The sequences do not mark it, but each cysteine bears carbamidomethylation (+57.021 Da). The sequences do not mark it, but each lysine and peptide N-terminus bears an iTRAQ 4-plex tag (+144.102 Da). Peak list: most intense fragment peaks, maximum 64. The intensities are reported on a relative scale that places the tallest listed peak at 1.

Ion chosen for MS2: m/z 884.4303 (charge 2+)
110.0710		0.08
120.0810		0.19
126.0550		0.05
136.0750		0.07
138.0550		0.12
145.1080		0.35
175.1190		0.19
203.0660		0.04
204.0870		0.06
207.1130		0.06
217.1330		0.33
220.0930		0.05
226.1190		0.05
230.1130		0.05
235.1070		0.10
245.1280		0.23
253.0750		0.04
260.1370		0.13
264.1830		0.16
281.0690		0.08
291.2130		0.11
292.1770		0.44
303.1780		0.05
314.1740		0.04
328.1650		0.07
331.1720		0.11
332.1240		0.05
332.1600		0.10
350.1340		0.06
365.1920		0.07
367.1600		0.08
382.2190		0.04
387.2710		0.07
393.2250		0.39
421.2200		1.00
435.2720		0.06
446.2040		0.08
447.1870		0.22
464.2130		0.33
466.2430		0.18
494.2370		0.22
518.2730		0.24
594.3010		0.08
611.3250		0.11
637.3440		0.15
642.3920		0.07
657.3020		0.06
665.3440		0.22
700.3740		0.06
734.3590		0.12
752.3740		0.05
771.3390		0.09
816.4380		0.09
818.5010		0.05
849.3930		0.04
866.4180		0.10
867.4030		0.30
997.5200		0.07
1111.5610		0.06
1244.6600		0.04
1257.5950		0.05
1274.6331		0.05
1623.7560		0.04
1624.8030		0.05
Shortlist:
1. DAYYNLCLPQRPN (firm, 99%)
Chemical formula: C75[13C]3H118N21[15N]O23S | Calculated mass: 1766.8532 Da | Precursor neutral mass: 1766.846 Da | Termini: one end was not made by the enzyme
Peak annotations: 230.1130: y2+, 611.3250: y5+, 997.5200: y8+, 1111.5610: y9+, 1274.6331: y10+, 260.1370: b1+, 331.1720: b2+, 494.2370: b3+, 657.3020: b4+, 771.3390: b5+, 594.3010: y5-NH3+, 1257.5950: y10-NH3+, 866.4180: b6-H2O+, 867.4030: b6-NH3+, 303.1780: a2+, 466.2430: a3+, 382.2190: internal PQR, 136.0750: immonium Y, 145.1080: intact tag

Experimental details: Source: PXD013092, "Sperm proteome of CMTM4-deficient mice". Sample origin: Mus musculus. Recorded for this sample: material: sperm; itraq mix: Cmtm4 knockout and wild type. The peptides come from proteins digested with trypsin. Which instrument? Q Exactive.